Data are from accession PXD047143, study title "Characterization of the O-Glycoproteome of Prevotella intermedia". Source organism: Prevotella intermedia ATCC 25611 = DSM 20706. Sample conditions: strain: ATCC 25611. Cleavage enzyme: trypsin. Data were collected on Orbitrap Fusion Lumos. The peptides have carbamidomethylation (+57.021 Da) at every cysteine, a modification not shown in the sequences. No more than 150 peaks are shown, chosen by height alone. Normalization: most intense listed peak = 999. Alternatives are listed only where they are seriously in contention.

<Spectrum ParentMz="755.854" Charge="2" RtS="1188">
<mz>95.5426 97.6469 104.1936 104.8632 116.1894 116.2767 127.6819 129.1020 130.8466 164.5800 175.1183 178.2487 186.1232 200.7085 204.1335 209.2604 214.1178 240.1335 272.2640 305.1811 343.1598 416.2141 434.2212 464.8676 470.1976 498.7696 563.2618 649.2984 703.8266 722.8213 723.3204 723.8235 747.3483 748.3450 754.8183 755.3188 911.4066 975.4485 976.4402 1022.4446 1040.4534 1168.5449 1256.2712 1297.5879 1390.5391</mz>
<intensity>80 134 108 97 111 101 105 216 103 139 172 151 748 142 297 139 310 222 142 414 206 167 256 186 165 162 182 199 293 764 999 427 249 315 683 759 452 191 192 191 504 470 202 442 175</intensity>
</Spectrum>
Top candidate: NVEKEYGQEETGK
Assignment confidence: very strong, 99%
Modifications: none
Monoisotopic mass: 1509.6947 Da
Matched intensity: 42%
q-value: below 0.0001
Observed mass: 1509.693 Da
Peaks accounted for:
y(1)-H2O+: 129.1020
a(2)+: 186.1232
y(2)+: 204.1335
b(2)+: 214.1178
y(3)+: 305.1811
b(3)+: 343.1598
y(4)-H2O+: 416.2141
y(4)+: 434.2212
y(5)+: 563.2618
y(11)++: 649.2984
y(7)+: 748.3450
y(8)+: 911.4066
y(9)-H2O+: 1022.4446
y(9)+: 1040.4534
y(10)+: 1168.5449
y(11)+: 1297.5879